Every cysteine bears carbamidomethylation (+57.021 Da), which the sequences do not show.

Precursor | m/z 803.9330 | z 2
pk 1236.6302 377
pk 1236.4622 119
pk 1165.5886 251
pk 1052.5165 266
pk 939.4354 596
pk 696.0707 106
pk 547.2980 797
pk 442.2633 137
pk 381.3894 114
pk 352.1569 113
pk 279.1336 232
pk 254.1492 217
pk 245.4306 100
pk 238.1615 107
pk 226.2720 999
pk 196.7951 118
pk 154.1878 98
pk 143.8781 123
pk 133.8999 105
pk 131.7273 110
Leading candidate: LSAVALLYNDPQFR (confidence 90%)
PTMs: none
Calculated monoisotopic mass: 1605.8515 Da
Precursor error: -0.0 ppm
Matched intensity: 52%
Cleavages seen: 5 of 13
Source protein: Hydroxyproline-rich glycoprotein (CHLRE_02g089450v5, A0A2K3E152)
Residues: 147-160
Observed mass: 1605.851 Da
Interpreted peaks: 254.1492 = b3-H2O | 442.2633 = b5 | 547.2980 = y4 | 939.4354 = y7 | 1052.5165 = y8 | 1165.5886 = y9 | 1236.6302 = y10

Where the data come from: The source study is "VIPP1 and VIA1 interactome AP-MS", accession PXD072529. Species in the dataset: Synechocystis sp. PCC 6803 and Chlamydomonas reinhardtii. Recorded for this sample: extract: co-immunoprecipitation eluate, in-gel trypsin digest. Proteolysis was carried out with trypsin. Peptide fragmentation: HCD.